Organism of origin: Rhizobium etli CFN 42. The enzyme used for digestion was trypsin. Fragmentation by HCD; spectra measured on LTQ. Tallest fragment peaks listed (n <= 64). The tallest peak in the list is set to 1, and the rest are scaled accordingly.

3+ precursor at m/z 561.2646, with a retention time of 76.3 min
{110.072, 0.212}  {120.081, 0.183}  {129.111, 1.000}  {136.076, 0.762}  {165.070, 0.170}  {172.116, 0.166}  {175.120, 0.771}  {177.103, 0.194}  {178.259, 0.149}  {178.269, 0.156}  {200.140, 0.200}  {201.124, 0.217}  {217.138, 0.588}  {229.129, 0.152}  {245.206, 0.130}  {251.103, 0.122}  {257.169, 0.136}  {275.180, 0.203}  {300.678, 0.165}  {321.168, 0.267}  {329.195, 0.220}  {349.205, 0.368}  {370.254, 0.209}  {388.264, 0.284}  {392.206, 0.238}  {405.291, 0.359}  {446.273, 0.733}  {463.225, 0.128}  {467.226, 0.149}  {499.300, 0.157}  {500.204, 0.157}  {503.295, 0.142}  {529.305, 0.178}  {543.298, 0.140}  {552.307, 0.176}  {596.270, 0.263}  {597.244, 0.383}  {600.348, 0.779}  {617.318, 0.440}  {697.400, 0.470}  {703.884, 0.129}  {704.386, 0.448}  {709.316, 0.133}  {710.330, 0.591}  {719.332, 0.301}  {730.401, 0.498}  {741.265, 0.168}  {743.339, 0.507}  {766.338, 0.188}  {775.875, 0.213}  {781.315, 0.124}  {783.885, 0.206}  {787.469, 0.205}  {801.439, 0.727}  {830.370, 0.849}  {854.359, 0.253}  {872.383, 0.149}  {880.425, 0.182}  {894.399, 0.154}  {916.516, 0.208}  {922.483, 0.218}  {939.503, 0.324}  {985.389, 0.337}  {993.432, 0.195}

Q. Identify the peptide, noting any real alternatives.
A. MLDDMHGNAPPGAISR, probability 0.99

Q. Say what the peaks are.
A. y1+ (175.120), y4+ (446.273), y5+ (503.295), y6+ (600.348), y6++ (300.678), y7+ (697.400), y7++ (349.205), y10+ (939.503), y14++ (719.332), y15++ (775.875), b9+ (985.389), y10-NH3+ (922.483), y14-H2O++ (710.330), a2+ (217.138), H immonium (110.072)

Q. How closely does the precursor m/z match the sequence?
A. The theoretical value, m/z 561.2643, yields a relative error of +0.5 ppm.

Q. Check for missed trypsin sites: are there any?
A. None.

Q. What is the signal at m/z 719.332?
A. Ion y14++ is the peak at m/z 719.332: the last 14 residues (DDMHGNAPPGAISR), charge 2+.